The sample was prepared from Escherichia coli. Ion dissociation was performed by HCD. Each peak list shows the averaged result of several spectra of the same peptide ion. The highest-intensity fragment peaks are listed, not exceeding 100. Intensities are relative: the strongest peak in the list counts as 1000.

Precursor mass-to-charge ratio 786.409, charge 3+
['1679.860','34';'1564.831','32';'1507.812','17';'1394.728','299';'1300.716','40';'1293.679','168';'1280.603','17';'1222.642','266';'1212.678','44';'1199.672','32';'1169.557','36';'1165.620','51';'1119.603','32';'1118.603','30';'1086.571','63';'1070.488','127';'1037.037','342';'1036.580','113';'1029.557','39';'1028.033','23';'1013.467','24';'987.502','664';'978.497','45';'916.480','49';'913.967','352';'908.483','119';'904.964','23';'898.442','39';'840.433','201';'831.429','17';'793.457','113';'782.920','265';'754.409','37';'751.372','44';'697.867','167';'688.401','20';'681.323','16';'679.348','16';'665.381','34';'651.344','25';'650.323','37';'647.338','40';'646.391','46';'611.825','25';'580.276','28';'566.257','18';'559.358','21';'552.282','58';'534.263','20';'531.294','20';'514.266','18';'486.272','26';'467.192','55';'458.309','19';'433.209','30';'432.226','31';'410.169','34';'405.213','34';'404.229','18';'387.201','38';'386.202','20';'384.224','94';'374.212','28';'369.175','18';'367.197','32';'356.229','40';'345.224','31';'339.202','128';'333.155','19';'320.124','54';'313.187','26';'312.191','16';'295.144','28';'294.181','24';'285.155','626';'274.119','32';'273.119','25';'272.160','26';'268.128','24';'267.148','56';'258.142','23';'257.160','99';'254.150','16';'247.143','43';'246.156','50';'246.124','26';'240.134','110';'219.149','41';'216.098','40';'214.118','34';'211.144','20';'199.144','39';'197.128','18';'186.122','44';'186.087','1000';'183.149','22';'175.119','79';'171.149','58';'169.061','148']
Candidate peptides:
1. ANVVFFDGITAGEKDFSTLVAR | 99%
PTMs: none | Calculated monoisotopic mass: 2356.2063 Da | Explained intensity: 83% | Source protein: Leu/Ile/Val-binding protein (livJ, P0AD96) | Position in protein: 190-211 | Taxon: Escherichia coli
Ion assignments:
169.061: b2-NH3
171.149: int(VV-CO)
175.119: y1
186.087: b2
186.122: int(NV-CO)
199.144: int(VV)
214.118: int(NV)
219.149: int(VF-CO)
240.134: int(EK-H2O)
246.156: y2
247.143: int(VF)
254.150: int(GIT-H2O)
257.160: a3
258.142: int(EK)
267.148: b3-H2O
268.128: b3-NH3
272.160: int(GIT)
285.155: b3
295.144: int(FF)
313.187: int(NVV)
320.124: int(FDG)
345.224: y3
356.229: a4
367.197: b4-NH3
384.224: b4
386.202: int(AGEK)
410.169: int(FFD)
433.209: int(FDGI)
458.309: y4
467.192: int(FFDG)
514.266: b5-NH3
531.294: b5
559.358: y5
611.825: y11 2+
646.391: y6
647.338: y12 2+
697.867: y13 2+
754.409: y14 2+
782.920: y15 2+
793.457: y7
831.429: y16-H2O 2+
840.433: y16 2+
904.964: y17-H2O 2+
908.483: y8
913.967: y17 2+
978.497: y18-H2O 2+
987.502: y18 2+
1028.033: y19-H2O 2+
1036.580: y9
1037.037: y19 2+
1086.571: y20 2+
1165.620: y10
1222.642: y11
1293.679: y12
1394.728: y13
1507.812: y14
1564.831: y15
1679.860: y16